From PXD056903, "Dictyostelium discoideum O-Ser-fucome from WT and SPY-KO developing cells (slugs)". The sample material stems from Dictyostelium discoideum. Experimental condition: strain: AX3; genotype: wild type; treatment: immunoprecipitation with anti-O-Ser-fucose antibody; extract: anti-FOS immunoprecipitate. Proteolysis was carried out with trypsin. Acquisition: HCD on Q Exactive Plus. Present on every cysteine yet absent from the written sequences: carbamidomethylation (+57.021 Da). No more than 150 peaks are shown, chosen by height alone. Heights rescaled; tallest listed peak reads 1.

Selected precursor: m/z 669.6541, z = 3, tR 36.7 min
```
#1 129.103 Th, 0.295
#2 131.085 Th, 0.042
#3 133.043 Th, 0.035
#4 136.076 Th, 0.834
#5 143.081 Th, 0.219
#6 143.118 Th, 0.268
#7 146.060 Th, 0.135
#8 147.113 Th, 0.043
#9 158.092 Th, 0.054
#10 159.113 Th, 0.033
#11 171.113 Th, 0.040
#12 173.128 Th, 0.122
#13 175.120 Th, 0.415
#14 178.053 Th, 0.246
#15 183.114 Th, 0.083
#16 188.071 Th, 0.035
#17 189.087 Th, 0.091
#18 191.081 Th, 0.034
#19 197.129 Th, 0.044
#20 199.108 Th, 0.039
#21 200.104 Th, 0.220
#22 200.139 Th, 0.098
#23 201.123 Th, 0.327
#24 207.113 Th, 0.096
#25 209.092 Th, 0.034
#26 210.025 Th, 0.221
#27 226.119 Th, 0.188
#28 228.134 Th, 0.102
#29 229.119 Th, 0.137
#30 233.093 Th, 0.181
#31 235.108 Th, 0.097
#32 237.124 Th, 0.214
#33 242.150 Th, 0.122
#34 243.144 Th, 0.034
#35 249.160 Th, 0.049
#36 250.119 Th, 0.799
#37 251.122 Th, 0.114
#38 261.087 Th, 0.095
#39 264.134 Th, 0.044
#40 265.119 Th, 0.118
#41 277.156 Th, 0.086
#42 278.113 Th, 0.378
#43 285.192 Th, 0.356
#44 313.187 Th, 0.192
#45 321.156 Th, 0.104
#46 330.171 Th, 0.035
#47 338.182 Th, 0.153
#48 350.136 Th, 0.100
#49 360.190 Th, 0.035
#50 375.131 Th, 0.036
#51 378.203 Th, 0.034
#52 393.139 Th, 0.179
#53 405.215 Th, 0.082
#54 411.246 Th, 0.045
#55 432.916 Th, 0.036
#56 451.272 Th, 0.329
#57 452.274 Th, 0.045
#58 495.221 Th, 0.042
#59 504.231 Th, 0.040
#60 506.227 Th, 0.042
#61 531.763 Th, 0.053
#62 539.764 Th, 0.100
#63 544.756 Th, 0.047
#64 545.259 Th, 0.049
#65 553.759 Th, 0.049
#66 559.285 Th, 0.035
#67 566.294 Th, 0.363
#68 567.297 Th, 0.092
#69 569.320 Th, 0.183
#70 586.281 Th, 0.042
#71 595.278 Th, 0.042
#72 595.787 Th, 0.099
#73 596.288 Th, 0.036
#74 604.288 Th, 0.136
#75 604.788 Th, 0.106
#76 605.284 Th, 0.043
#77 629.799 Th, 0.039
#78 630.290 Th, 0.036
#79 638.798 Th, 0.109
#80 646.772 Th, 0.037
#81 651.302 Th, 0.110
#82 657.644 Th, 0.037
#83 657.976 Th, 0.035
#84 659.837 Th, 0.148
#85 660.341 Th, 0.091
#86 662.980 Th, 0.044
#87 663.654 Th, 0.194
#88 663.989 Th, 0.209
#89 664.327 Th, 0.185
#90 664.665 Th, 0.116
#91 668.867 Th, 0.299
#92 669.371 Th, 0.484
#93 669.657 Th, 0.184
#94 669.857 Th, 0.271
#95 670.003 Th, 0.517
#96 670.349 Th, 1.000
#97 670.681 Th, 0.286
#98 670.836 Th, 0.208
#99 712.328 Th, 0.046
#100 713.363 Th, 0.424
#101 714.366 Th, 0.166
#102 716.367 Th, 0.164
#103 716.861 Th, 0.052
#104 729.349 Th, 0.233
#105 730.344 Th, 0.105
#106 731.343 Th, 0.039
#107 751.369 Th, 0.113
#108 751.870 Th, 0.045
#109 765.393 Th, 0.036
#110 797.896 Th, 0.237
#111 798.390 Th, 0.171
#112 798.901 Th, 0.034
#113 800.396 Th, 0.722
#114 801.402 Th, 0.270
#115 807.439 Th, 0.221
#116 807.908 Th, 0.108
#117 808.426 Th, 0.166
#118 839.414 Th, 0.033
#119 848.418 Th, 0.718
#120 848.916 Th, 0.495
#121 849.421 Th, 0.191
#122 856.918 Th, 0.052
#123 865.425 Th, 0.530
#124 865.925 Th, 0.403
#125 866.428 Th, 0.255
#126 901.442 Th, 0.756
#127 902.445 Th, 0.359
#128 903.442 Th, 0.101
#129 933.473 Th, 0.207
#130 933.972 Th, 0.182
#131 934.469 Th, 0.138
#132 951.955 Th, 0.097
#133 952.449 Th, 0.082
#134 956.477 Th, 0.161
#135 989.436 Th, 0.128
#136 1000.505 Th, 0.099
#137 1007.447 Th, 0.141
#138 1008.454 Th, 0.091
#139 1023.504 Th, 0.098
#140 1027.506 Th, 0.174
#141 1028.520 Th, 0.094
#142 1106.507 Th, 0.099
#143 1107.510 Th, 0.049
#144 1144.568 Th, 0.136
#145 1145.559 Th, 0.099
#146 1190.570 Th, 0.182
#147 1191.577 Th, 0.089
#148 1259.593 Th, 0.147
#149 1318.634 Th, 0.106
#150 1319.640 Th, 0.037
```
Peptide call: NYDLNKDGSVTSFDIYR, probability 99%
Mods: none | Theoretical neutral mass: 2005.9381 Da | Share of listed intensity explained: 50% | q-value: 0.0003 | Protein: Calcium-binding protein F (cbpF, Q54QT9) | Protein positions: 20-36 | Neutral mass: 2005.940 Da
Annotated peaks:
136.076 → imm(Y)
250.119 → a2
901.442 → y7
800.396 → y6
865.425 → y15²⁺
713.363 → y5
175.120 → y1
865.925 → y15²⁺ iso1
278.113 → b2
566.294 → y4
902.445 → y7 iso1
451.272 → y3
201.123 → int VT
801.402 → y6 iso1
866.428 → y15²⁺ iso2
663.989 → precursor-H2O³⁺ iso1
663.654 → precursor-H2O³⁺
664.327 → precursor-H2O³⁺ iso2
669.657 → precursor³⁺
393.139 → b3
714.366 → y5 iso1
338.182 → y2
1259.593 → y11
1007.447 → b9
229.119 → int DL
1144.568 → y10
604.288 → b11²⁺
989.436 → b9-H2O
173.128 → int VT-CO
664.665 → precursor-H2O³⁺ iso3
251.122 → a2 iso1
751.369 → y13²⁺
638.798 → b12-H2O²⁺
807.908 → y14²⁺
604.788 → b11²⁺ iso1
730.344 → b6-H2O
321.156 → y2-NH3
228.134 → int LN
903.442 → y7 iso2
350.136 → int SFD
1000.505 → y8
1106.507 → b10
200.139 → int LN-CO
235.108 → int SF
207.113 → int SF-CO
261.087 → b2-NH3
567.297 → y4 iso1
189.087 → int TS
1008.454 → b9 iso1
277.156 → int IY
183.114 → int VT-H2O
158.092 → y1-NH3
856.918 → y15-NH3²⁺
249.160 → int IY-CO
553.759 → b10²⁺
545.259 → b10-H2O²⁺ iso1
1107.510 → b10 iso1
544.756 → b10-H2O²⁺
712.328 → b13-H2O²⁺
751.870 → y13²⁺ iso1
452.274 → y3 iso1
605.284 → b11²⁺ iso2
506.227 → b4
495.221 → b9-H2O²⁺
595.278 → b11-H2O²⁺
504.231 → b9²⁺
731.343 → b6-H2O iso1
630.290 → y11²⁺
375.131 → b3-H2O
243.144 → int NK
Looks chimeric with: AAGITYLQYANICGTHVR, 3+, precursor 670.01. Ions: b2 143.081, b3 200.104, b4 313.187, y3 411.246, y5 569.320, y6 729.349, y8 956.477, y9 1027.506, y10 1190.570, y11 1318.634